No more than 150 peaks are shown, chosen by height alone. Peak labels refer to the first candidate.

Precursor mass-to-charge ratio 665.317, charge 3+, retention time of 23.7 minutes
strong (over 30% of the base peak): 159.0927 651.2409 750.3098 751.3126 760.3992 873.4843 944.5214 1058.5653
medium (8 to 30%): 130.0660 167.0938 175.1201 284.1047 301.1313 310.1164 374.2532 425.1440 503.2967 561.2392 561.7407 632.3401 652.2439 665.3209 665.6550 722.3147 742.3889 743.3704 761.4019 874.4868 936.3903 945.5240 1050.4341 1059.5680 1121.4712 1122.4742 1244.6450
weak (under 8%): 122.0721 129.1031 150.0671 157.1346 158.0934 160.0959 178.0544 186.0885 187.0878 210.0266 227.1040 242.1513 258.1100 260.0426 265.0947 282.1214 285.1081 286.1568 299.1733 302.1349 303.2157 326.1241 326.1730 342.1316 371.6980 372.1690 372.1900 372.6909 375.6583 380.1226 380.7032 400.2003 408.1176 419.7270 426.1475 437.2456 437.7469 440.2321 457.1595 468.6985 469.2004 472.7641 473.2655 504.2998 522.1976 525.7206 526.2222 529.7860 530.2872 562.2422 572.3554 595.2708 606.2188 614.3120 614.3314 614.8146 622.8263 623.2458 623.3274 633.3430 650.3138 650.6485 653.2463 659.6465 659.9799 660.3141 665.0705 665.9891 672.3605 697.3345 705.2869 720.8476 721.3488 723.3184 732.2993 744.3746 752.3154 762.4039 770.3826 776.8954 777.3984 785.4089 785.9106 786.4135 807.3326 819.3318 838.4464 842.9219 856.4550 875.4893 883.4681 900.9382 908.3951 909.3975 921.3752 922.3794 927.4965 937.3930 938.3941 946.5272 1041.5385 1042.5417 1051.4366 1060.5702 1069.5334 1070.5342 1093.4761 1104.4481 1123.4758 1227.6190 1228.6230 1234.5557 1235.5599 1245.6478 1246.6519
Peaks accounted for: 175.1201 y1 | 303.2157 y2 | 374.2532 y3 | 503.2967 y4 | 632.3401 y5 | 760.3992 y6 | 380.7032 y6++ | 873.4843 y7 | 437.2456 y7++ | 944.5214 y8 | 472.7641 y8++ | 1058.5653 y9 | 529.7860 y9++ | 1244.6450 y10 | 622.8263 y10++ | 672.3605 y11++ | 785.4089 y13++ | 842.9219 y14++ | 310.1164 b2 | 425.1440 b3 | 522.1976 b4 | 651.2409 b5 | 326.1241 b5++ | 750.3098 b6 | 375.6583 b6++ | 936.3903 b7 | 468.6985 b7++ | 1050.4341 b8 | 525.7206 b8++ | 1121.4712 b9 | 561.2392 b9++ | 1234.5557 b10 | 158.0934 y1-NH3 | 614.3314 y5-H2O | 742.3889 y6-H2O | 743.3704 y6-NH3 | 371.6980 y6-H2O++ | 372.1900 y6-NH3++ | 856.4550 y7-NH3 | 927.4965 y8-NH3 | 1041.5385 y9-NH3 | 1227.6190 y10-NH3 | 614.3120 y10-NH3++ | 776.8954 y13-NH3++ | 732.2993 b6-H2O | 1104.4481 b9-NH3 | 167.0938 a1 | 282.1214 a2 | 623.2458 a5 | 722.3147 a6 | 908.3951 a7 | 1093.4761 a9 | 659.6465 p-NH3+++ | 665.3209 p+++ | 186.0885 int. NA | 227.1040 int. PE | 242.1513 int. IQ | 258.1100 int. QE | 286.1568 int. VW | 299.1733 int. NAI | 301.1313 int. WN | 326.1730 int. PEV | 342.1316 int. DPE | 372.1690 int. WNA | 400.2003 int. VWN | 457.1595 int. DDPE | 697.3345 int. PEVWNA | 159.0927 W immonium | 160.0959 W immonium 13C | 302.1349 int. WN 13C | 372.6909 y6-NH3++ 13C | 426.1475 b3 13C | 437.7469 y7++ 13C | 469.2004 b7++ 13C | 473.2655 y8++ 13C | 504.2998 y4 13C | 526.2222 b8++ 13C | 530.2872 y9++ 13C | 561.7407 b9++ 13C | 562.2422 b9++ 13C2 | 614.8146 y10-NH3++ 13C | 623.3274 y10++ 13C | 633.3430 y5 13C | 652.2439 b5 13C | 653.2463 b5 13C2 | 659.9799 p-NH3+++ 13C | 660.3141 p-NH3+++ 13C2 | 665.6550 p+++ 13C | 665.9891 p+++ 13C2 | 723.3184 a6 13C | 744.3746 y6-NH3 13C | 751.3126 b6 13C | 752.3154 b6 13C2 | 761.4019 y6 13C | 762.4039 y6 13C2 | 777.3984 y13-NH3++ 13C | 785.9106 y13++ 13C | 786.4135 y13++ 13C2 | 874.4868 y7 13C | 875.4893 y7 13C2 | 909.3975 a7 13C | 937.3930 b7 13C | 938.3941 b7 13C2 | 945.5240 y8 13C | 946.5272 y8 13C2 | 1042.5417 y9-NH3 13C | 1051.4366 b8 13C | 1059.5680 y9 13C | 1060.5702 y9 13C2 | 1122.4742 b9 13C | 1123.4758 b9 13C2 | 1228.6230 y10-NH3 13C | 1235.5599 b10 13C | 1245.6478 y10 13C | 1246.6519 y10 13C2
Call: H[+57.0215]DDPEVWNAIQEEAKR
How sure: 45%
Also possible: [+57.0215]-HDDPEVWNAIQEEAKR (20%); HD[+57.0215]DPEVWNAIQEEAKR (5%)
The peaks do not settle the modification site.

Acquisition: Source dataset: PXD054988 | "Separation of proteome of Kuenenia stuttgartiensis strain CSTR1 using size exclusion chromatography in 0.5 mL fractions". Taxonomy: Candidatus Kuenenia stuttgartensis. Proteolysis: trypsin. Mass spectrometer: Orbitrap Fusion. Fragmentation method: HCD.